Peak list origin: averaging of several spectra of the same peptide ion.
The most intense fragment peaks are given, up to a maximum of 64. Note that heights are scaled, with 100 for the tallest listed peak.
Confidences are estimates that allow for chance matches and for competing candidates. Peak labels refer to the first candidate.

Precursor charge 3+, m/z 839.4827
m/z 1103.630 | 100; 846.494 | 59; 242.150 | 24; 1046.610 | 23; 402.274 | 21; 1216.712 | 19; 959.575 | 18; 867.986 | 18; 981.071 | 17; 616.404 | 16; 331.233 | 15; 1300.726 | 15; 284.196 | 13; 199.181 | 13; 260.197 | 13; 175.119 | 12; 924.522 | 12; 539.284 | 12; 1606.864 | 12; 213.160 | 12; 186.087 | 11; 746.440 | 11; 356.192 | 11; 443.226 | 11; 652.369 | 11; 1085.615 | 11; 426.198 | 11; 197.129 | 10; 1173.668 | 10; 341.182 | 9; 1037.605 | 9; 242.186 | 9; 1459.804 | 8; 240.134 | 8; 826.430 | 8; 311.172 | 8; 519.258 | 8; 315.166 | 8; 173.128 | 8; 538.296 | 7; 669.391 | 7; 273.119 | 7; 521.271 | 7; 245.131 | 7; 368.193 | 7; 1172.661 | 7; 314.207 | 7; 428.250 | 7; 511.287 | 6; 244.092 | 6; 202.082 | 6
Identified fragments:
mz,ion
186.087,AN internal
202.082,NS internal
242.150,b3
242.186,y2-H2O
244.092,N[Deamidated]Q internal
260.197,y2
273.119,ANS internal
314.207,y3-NH3
315.166,NSI internal
331.233,y3
356.192,b4
402.274,y4
426.198,b5-NH3
428.250,NSIL internal
443.226,b5
519.258,KFN[Deamidated]Q internal
538.296,b6-H2O
539.284,b6-NH3
616.404,y6
652.369,b7-NH3
669.391,b7
846.494,y8
867.986,y16++
924.522,y17++
959.575,y9
981.071,y18++
1037.605,y19++
1046.610,y10
1085.615,y11-H2O
1103.630,y11
1172.661,b11
1173.668,y22++
1216.712,y12
1300.726,b12
1459.804,y14
1606.864,y15
Likeliest peptide: GIANSILIKFN[Deamidated]QIGSLTETLAAIK 0.99
PTMs: deamidation on N11
Formula: C114H194N28O35
Calculated monoisotopic mass: 2515.4261 Da
Cleavages seen: 19 of 23
Source protein: Enolase (eno, P0A6P9)
Position in protein: 334-357
Protein's organism: Escherichia coli
Residues the ladder does not order: G1-I2, T17-E18, T19-L20, I23-K24

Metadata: This one is from Escherichia coli. Which fragmentation method? HCD.